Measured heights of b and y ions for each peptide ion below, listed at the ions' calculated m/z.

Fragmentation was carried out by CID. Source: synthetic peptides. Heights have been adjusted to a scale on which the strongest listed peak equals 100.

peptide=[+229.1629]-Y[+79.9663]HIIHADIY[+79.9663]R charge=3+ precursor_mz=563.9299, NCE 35
175.12(4) [y1]
209.58(7) [y2++]
305.63(6) [b2++]
359.15(2) [y5++]
362.18(16) [b3++]
418.15(28) [y2]
418.72(5) [b4++]
427.68(94) [y6++]
473.20(53) [b1]
484.22(33) [y7++]
487.25(61) [b5++]
522.77(24) [b6++]
531.23(100) [y3]
540.77(6) [y8++]
580.28(31) [b7++]
609.29(3) [y9++]
610.26(32) [b2]
636.82(29) [b8++]
646.26(49) [y4]
717.30(90) [y5]
723.34(45) [b3]
758.34(14) [b9++]
836.43(75) [b4]
854.36(32) [y6]
967.44(3) [y7]
973.49(1) [b5]

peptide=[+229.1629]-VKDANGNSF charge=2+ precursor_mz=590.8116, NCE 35
253.12(32) [y2]
322.20(5) [b4++]
329.24(2) [b1]
367.16(7) [y3]
379.22(10) [b5++]
407.73(7) [b6++]
424.18(12) [y4]
426.70(51) [y8++]
457.33(71) [b2]
464.76(90) [b7++]
508.27(100) [b8++]
538.23(37) [y5]
572.36(59) [b3]
609.26(7) [y6]
643.40(49) [b4]
724.29(24) [y7]
757.44(63) [b5]
814.46(34) [b6]
928.50(39) [b7]
1015.54(2) [b8]

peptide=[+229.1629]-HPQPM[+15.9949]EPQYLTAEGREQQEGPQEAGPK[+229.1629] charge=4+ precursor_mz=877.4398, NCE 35
367.23(2) [b1]
376.28(5) [y1]
473.33(22) [y2]
478.27(6) [y7++]
483.24(3) [b6++]
506.78(3) [y8++]
530.35(35) [y3]
531.77(8) [b7++]
571.31(1) [y9++]
592.34(4) [b3]
595.79(1) [b8++]
601.39(15) [y4]
635.34(1) [y10++]
677.33(5) [b9++]
730.43(5) [y5]
733.87(5) [b10++]
784.39(3) [b11++]
789.38(2) [b18+++]
819.91(2) [b12++]
832.40(4) [b19+++]
841.94(4) [y13++]
848.10(3) [y21+++]
851.41(3) [b20+++]
884.43(4) [b13++]
912.94(1) [b14++]
926.44(17) [b22+++]
934.97(3) [y15++]
955.54(1) [y7]
965.47(2) [b6]
970.49(67) [y16++]
972.47(8) [y24+++]
990.99(4) [b15++]
993.14(100) [b24+++]
1012.56(81) [y8]
1021.01(5) [y17++]
1047.51(3) [y26+++]
1055.51(3) [b16++]
1077.55(2) [y18++]
1119.54(8) [b17++]
1159.08(2) [y19++]
1183.57(12) [b18++]
1248.09(22) [b19++]
1271.64(3) [y21++]
1276.61(21) [b20++]
1389.16(1) [b22++]
1517.71(3) [b25++]

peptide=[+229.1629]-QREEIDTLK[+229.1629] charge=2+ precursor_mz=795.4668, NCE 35
358.23(2) [b1]
376.28(25) [y1]
489.36(4) [y2]
500.77(3) [b6++]
514.33(6) [b2]
590.41(94) [y3]
607.83(3) [b8++]
616.86(3) [y8++]
643.37(8) [b3]
705.43(7) [y4]
772.42(12) [b4]
818.52(7) [y5]
885.50(4) [b5]
947.56(6) [y6]
1000.53(100) [b6]
1076.60(6) [y7]
1101.57(2) [b7]
1214.66(9) [b8]
1232.70(7) [y8]

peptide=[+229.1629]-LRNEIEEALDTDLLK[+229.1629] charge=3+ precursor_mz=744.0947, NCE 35
371.72(3) [b4++]
376.28(32) [y1]
428.27(1) [b5++]
489.36(38) [y2]
492.79(12) [b6++]
557.31(20) [b7++]
592.83(34) [b8++]
602.44(32) [y3]
613.40(1) [b3]
649.37(33) [b9++]
706.88(100) [b10++]
717.47(19) [y4]
757.41(13) [b11++]
814.92(88) [b12++]
818.52(31) [y5]
855.52(1) [b5]
871.46(49) [b13++]
928.00(23) [b14++]
933.55(17) [y6]
944.51(1) [y14++]
984.57(2) [b6]
1046.63(6) [y7]
1113.61(1) [b7]
1117.67(2) [y8]
1184.65(5) [b8]
1246.71(1) [y9]
1297.73(2) [b9]
1412.76(2) [b10]

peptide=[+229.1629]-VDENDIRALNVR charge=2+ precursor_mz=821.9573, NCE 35
274.19(1) [y2]
329.24(6) [b1]
388.23(2) [y3]
421.27(14) [y7++]
444.27(28) [b2]
478.79(2) [y8++]
501.31(1) [y4]
535.81(4) [y9++]
572.35(13) [y5]
573.31(15) [b3]
600.33(47) [y10++]
628.35(4) [b9++]
657.84(5) [y11++]
685.37(27) [b10++]
687.35(6) [b4]
728.45(4) [y6]
734.90(10) [b11++]
802.38(100) [b5]
841.54(60) [y7]
915.46(2) [b6]
956.56(3) [y8]
1070.61(11) [y9]
1071.56(8) [b7]
1199.65(19) [y10]
1255.68(2) [b9]
1314.68(1) [y11]
1369.73(3) [b10]
1468.80(11) [b11]

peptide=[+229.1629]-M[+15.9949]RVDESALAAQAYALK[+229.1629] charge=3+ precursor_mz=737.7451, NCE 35
374.20(11) [b4++]
376.28(35) [y1]
377.21(7) [b1]
438.73(4) [b5++]
489.36(48) [y2]
517.76(7) [b7++]
560.40(57) [y3]
574.30(19) [b8++]
609.82(37) [b9++]
645.34(46) [b10++]
709.37(100) [b11++]
723.46(72) [y4]
744.89(26) [b12++]
747.40(4) [b4]
794.50(59) [y5]
826.42(70) [b13++]
861.94(76) [b14++]
876.44(2) [b5]
918.48(43) [b15++]
922.56(17) [y6]
993.59(11) [y7]
1034.51(2) [b7]
1064.63(6) [y8]
1147.60(6) [b8]
1218.64(4) [b9]
1289.67(6) [b10]
1464.83(2) [y12]

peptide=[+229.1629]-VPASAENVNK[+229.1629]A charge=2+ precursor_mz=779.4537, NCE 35
426.29(25) [b2]
447.31(8) [y2]
487.78(2) [y7++]
497.33(22) [b3]
531.29(2) [y8++]
561.36(22) [y3]
566.81(4) [y9++]
584.36(15) [b4]
615.34(5) [y10++]
655.40(12) [b5]
660.42(11) [y4]
734.93(100) [b10++]
774.47(3) [y5]
784.44(4) [b6]
898.48(12) [b7]
903.51(13) [y6]
974.55(11) [y7]
997.55(11) [b8]
1061.58(28) [y8]
1111.59(7) [b9]
1132.62(26) [y9]

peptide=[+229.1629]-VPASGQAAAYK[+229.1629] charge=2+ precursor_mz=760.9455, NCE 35
376.28(71) [y1]
426.29(79) [b2]
469.27(14) [y7++]
497.33(79) [b3]
539.34(94) [y2]
548.30(1) [y9++]
584.36(47) [b4]
596.83(3) [y10++]
610.38(73) [y3]
641.38(26) [b5]
681.41(71) [y4]
769.44(45) [b6]
840.48(56) [b7]
880.51(19) [y6]
911.51(68) [b8]
937.53(65) [y7]
982.55(73) [b9]
1024.56(100) [y8]
1095.60(91) [y9]
1145.62(44) [b10]
1192.65(3) [y10]